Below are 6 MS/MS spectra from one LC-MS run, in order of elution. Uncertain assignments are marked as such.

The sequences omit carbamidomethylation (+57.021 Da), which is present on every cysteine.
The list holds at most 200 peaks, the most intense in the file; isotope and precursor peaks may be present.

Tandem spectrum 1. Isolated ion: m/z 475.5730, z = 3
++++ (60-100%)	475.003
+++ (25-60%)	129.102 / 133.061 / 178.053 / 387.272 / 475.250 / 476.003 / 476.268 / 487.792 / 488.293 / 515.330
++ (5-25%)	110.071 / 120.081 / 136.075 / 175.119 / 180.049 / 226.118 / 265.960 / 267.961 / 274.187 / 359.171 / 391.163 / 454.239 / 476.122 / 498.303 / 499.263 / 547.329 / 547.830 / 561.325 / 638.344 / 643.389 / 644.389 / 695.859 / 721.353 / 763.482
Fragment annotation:
515.330 → y(4)
387.272 → y(3)
643.389 → y(6)
175.119 → y(1)
120.081 → imm F
498.303 → y(4)-NH3
226.118 → b(2)-H2O
391.163 → b(6)(2+)
644.389 → y(6) M+1
274.187 → y(2)
First choice: DKFENM[Oxidation]GAQLVR at M+1
Certainty: 0.90
Competing matches: none
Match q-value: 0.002

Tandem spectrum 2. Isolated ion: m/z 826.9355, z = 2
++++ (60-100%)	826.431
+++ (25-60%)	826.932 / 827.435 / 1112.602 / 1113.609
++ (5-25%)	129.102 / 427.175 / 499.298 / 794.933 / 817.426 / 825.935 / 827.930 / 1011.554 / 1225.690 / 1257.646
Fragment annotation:
826.431 → precursor(2+)
827.435 → precursor(2+) M+2
826.932 → precursor(2+) M+1
1113.609 → y(11) M+1
1112.602 → y(11)
1225.690 → y(12)
427.175 → b(4)
1011.554 → y(10)
817.426 → precursor-H2O(2+)
827.930 → precursor(2+) M+3
499.298 → y(4)
First choice: AM[Oxidation]AHITGGGLLDNIPR at M+1
Certainty: 0.90
Competing matches: none
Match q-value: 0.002

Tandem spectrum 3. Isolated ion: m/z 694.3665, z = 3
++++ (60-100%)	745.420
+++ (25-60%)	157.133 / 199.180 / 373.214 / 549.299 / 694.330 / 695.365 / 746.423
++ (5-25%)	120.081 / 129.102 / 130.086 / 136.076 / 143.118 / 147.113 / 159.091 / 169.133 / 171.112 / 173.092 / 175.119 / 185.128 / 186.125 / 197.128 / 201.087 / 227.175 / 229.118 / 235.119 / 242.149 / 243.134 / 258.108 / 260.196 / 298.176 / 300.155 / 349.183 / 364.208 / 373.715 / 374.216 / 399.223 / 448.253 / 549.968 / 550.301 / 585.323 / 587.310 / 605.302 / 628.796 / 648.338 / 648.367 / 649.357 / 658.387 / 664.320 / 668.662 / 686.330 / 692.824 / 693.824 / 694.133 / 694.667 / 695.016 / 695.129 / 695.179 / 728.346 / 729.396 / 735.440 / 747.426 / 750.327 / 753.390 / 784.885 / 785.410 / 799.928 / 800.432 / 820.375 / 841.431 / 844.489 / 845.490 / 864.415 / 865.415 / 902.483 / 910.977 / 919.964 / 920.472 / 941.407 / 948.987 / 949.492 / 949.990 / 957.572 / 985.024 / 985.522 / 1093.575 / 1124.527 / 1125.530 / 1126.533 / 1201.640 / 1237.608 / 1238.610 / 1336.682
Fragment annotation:
129.102 → y(1)-H2O
300.155 → b(3)
171.112 → b(2)
143.118 → a(2)
147.113 → y(1)
728.346 → y(16)(2+)
399.223 → b(4)
841.431 → y(18)(2+)
750.327 → y(7)
130.086 → y(1)-NH3
784.885 → y(17)(2+)
735.440 → b(8)-H2O
686.330 → y(7)-CH4SO
664.320 → y(14)(2+)
628.796 → y(13)(2+)
First choice: GIEVIIAGAGGAAHLPGM[Oxidation]CAAK at M+1
Certainty: 0.90
Competing matches: none

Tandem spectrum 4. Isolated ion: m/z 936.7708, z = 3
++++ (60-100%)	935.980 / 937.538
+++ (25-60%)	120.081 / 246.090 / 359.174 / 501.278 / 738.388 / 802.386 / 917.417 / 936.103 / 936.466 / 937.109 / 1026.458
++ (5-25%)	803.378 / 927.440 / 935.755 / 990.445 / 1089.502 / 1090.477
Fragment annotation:
802.386 → y(7)
359.174 → b(3)
738.388 → y(7)-CH4SO
917.417 → y(8)
501.278 → y(4)
246.090 → b(2)
936.103 → precursor(3+)
1089.502 → y(10)
1090.477 → b(11)
First choice: NMITGAAQMDGAILVCAATDGPM[Oxidation]PQTR at M+2
Certainty: 0.85
Competing matches: none
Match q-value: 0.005

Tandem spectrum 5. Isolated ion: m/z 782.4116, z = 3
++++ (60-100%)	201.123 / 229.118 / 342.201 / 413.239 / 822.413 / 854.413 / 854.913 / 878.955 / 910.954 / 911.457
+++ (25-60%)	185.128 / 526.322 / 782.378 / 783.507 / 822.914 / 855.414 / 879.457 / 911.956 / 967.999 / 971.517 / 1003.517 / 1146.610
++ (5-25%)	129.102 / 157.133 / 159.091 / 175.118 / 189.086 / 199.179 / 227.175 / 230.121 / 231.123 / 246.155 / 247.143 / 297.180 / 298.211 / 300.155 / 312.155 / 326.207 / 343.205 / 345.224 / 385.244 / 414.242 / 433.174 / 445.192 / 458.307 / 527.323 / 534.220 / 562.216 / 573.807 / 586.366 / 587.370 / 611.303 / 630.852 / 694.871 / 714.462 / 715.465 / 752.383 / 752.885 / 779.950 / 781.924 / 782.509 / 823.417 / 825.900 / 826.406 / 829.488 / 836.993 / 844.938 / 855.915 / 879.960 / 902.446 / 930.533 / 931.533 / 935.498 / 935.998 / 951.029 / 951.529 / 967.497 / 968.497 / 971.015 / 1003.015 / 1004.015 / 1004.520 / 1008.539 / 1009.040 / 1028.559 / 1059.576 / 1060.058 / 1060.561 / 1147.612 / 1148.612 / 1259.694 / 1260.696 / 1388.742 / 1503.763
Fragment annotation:
229.118 → b(2)
413.239 → b(4)
342.201 → b(3)
201.123 → a(2)
526.322 → b(5)
246.155 → y(2)
414.242 → b(4) M+1
298.211 → internal IIA
175.118 → y(1)
714.462 → y(6)
586.366 → y(5)
458.307 → y(4)
230.121 → b(2) M+1
345.224 → y(3)
829.488 → y(7)
343.205 → b(3) M+1
527.323 → b(5) M+1
587.370 → y(5) M+1
385.244 → a(4)
715.465 → y(6) M+1
445.192 → internal DELS
First choice: DIIAILGMDELSEDDKQLVAR at M+1
Certainty: 0.99
Competing matches: none
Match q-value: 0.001

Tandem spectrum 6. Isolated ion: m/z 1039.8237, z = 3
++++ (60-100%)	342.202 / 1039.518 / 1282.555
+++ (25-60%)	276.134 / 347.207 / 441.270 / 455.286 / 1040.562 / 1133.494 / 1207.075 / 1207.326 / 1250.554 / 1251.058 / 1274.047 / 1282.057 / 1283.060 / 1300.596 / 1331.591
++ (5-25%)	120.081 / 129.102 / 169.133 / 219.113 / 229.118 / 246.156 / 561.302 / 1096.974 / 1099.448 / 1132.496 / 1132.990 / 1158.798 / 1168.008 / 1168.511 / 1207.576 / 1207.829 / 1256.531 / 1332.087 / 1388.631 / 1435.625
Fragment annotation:
342.202 → b(3)
1282.555 → y(22)(2+) M+1
1282.057 → y(22)(2+)
441.270 → internal DILV
1283.060 → y(22)(2+) M+2
1133.494 → y(19)(2+) M+2
1331.591 → y(23)(2+)
455.286 → b(4)
1332.087 → y(23)(2+) M+1
1168.008 → y(20)(2+)
561.302 → y(4)
1168.511 → y(20)(2+) M+1
1132.990 → y(19)(2+) M+1
120.081 → imm F
1096.974 → y(18)(2+)
1132.496 → y(19)(2+)
129.102 → y(1)-H2O
229.118 → b(2)
First choice: IDILVNNAAFQMAHESLDDIDDDEWVK at M+1
Certainty: 0.45
Competing matches: IDILVNNAAFQM[Oxidation]AHEGLDEIDDDEWVK at M+1, probability 0.45
The evidence is split between these peptides.

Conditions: Proteolysis was carried out with trypsin. What were the spectra measured on? Orbitrap Astral.